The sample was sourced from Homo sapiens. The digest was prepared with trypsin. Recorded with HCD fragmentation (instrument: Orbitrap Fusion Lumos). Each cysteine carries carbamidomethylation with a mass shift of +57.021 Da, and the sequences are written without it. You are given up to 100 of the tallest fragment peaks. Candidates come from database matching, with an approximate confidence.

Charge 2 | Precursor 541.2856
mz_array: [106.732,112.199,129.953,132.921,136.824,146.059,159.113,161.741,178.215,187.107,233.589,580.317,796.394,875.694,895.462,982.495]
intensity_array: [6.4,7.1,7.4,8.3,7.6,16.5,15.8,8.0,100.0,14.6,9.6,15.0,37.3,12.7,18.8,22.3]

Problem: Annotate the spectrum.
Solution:
ion	m/z
a2	159.11
b2	187.11
y3	580.32
y5	796.39
y6	895.46
y7	982.50

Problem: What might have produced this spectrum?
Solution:
1) VSVTDYK[+114.0429]R [firm, 99%]